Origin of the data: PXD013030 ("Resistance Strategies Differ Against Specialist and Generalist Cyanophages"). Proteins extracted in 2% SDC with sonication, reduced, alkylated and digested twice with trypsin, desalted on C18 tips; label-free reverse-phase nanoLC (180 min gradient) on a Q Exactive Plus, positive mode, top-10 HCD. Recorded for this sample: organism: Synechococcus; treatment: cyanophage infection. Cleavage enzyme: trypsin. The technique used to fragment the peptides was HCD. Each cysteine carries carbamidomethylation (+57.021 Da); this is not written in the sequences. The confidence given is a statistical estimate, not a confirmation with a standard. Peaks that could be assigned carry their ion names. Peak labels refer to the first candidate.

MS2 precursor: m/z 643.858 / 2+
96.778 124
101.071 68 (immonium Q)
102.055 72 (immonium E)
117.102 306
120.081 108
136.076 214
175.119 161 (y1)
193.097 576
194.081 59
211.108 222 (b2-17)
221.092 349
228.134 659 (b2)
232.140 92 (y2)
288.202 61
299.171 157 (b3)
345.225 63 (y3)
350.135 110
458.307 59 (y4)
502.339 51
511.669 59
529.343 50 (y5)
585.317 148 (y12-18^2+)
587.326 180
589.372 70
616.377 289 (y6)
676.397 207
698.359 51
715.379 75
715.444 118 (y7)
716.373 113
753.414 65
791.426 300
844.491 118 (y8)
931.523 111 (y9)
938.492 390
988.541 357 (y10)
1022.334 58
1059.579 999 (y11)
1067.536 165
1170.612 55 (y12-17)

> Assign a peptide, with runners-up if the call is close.
VQAGSEVSALLGR
ID confidence: near certain